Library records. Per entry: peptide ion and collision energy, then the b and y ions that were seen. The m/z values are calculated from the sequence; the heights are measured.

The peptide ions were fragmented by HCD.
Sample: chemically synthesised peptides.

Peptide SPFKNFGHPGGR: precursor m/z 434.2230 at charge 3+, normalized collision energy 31
175.119, 9 = y1
185.092, 11 = b2
193.611, 25 = y4++
232.140, 2 = y2
262.140, 3 = y5++
289.162, 13 = y3
290.651, 3 = y6++
332.160, 2 = b3
364.185, 3 = y7++
386.215, 100 = y4
421.207, 9 = y8++
458.227, 3 = b8++
460.255, 1 = b4
485.254, 20 = y9++
523.274, 6 = y5
558.789, 17 = y10++
563.775, 1 = b11++
574.298, 1 = b5
580.295, 11 = y6
607.315, 2 = y11++
727.363, 9 = y7
778.388, 5 = b7
841.406, 11 = y8
915.447, 2 = b8

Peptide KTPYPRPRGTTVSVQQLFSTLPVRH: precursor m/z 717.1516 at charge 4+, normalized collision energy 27
156.077, 66 = y1
230.150, 5 = b2
254.653, 13 = y4++
312.178, 3 = y2
405.235, 5 = y7++
411.246, 3 = y3
478.769, 9 = y8++
508.299, 100 = y4
535.311, 3 = y9++
556.978, 21 = b15+++
599.664, 58 = b16+++
621.383, 20 = y5
637.358, 38 = b17+++
686.381, 26 = b18+++
712.904, 21 = y12++
715.392, 10 = b19+++
721.399, 4 = b13++
722.431, 30 = y6
770.933, 18 = b14++
786.769, 5 = b21+++
809.463, 54 = y7
834.963, 40 = b15++
879.486, 7 = y23+++
898.992, 77 = b16++
904.177, 6 = b24+++
955.534, 53 = b17++
956.531, 61 = y8
1029.068, 11 = b18++
1069.615, 7 = y9

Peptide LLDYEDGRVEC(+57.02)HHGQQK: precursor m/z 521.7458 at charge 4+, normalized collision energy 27
147.113, 1 = y1
227.175, 7 = b2
275.171, 1 = y2
299.159, 2 = y5++
342.202, 1 = b3
367.688, 1 = y6++
403.230, 1 = y3
445.883, 5 = y11+++
447.704, 2 = y7++
460.251, 2 = y4
481.733, 1 = b8++
484.225, 1 = y12+++
512.225, 1 = y8++
527.239, 2 = y13+++
561.759, 1 = y9++
581.594, 14 = y14+++
597.310, 2 = y5
619.936, 100 = y15+++
657.631, 29 = y16+++
668.320, 3 = y11++
725.834, 4 = y12++
734.369, 1 = y6
749.335, 1 = b6
790.355, 7 = y13++
871.887, 3 = y14++
894.400, 1 = y7
929.400, 2 = y15++
1579.703, 1 = y13

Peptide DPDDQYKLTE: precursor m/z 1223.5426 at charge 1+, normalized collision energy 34
148.060, 1 = y1
213.087, 14 = b2
249.108, 7 = y2
328.114, 39 = b3
362.192, 2 = y3
443.141, 44 = b4
490.287, 43 = y4
571.199, 100 = b5
653.350, 15 = y5
734.263, 67 = b6
781.409, 4 = y6
862.358, 15 = b7
896.436, 4 = y7
975.442, 36 = b8
1011.463, 2 = y8
1076.490, 9 = b9
1108.516, 21 = y9

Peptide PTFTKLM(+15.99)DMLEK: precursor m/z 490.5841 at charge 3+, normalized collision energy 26
147.113, 22 = y1
199.108, 20 = b2
276.155, 7 = y2
389.239, 2 = y3
475.736, 7 = b8++
512.264, 13 = y8++
520.280, 11 = y4
541.256, 8 = b9++
562.788, 28 = y9++
575.319, 3 = b5
635.307, 5 = y5
636.322, 97 = y10++
662.320, 3 = b11++
686.846, 100 = y11++
782.342, 9 = y6
895.426, 12 = y7
1023.521, 7 = y8
1124.569, 6 = y9

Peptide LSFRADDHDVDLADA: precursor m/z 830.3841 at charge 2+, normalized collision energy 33
201.123, 3 = b2
205.082, 3 = y2
276.119, 1 = y3
471.725, 5 = b8++
504.293, 2 = b4
529.239, 46 = b9++
578.773, 13 = b10++
636.286, 100 = b11++
690.357, 5 = b6
692.828, 13 = b12++
728.347, 8 = b13++
785.860, 9 = b14++
805.384, 8 = b7
942.443, 3 = b8
1057.470, 7 = b9
1156.538, 2 = b10
1271.565, 4 = b11